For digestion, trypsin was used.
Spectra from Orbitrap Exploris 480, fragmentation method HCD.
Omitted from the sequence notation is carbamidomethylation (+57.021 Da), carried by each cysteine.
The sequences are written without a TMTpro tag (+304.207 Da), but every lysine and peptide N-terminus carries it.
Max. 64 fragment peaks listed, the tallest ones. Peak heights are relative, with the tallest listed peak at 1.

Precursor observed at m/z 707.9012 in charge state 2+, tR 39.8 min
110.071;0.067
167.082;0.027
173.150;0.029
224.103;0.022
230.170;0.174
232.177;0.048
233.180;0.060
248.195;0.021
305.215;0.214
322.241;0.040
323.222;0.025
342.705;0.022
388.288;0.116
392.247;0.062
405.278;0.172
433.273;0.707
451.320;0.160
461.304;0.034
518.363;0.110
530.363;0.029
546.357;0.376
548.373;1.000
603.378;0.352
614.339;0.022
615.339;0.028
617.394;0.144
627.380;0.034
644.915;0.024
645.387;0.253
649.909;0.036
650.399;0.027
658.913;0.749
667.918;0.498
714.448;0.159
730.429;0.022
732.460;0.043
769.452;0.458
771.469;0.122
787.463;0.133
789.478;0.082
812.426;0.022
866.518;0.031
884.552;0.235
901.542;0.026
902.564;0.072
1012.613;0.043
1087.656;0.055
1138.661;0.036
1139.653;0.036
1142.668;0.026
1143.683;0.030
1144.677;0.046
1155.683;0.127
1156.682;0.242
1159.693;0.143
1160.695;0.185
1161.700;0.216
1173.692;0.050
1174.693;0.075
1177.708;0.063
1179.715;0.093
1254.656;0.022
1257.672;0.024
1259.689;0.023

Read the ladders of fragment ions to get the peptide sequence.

The precursor appears at m/z 707.9012 with charge 2+; its neutral mass is 1413.788 Da.

y series from the C-terminal end, starting value H2O + H+ (19.018):
y1 451.320: +432.302 = K(+304.21)
y2 548.373: +97.053 = P
y(n) 812.426: +264.053 = an unread stretch
The whole peptide (MH+) lies 602.37 above the last y ion, matching an unread stretch

Beginning at a proton (1.007), read the b ions from the N-terminus:
b1 433.273: +432.266 = Q with the terminal +304.21
b2 546.357: +113.084 = L/I
b3 603.378: +57.021 = G

The steps fix QLG[gap 264.053]PK, where a mass stands for residues that they leave open. L is written for L/I.

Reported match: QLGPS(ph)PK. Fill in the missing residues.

264.053: PS(ph), 264.051 by calculation
Its calculated mass is 1413.788 Da, and the precursor gives 1413.788.

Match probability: 99%
Fragment assignments:
451.320: y1 +K
548.373: y2 +P
812.426: y4 +PS(ph)
433.273: b1 +Q
546.357: b2 +L
603.378: b3 +G
530.363: y2-H2O
617.394: y3-H3PO4
714.448: y4-H3PO4
771.469: y5-H3PO4
884.552: y6-H3PO4
769.452: b5-H3PO4
405.278: a1
518.363: a2
658.913: prec-H3PO4++
305.215: whole tag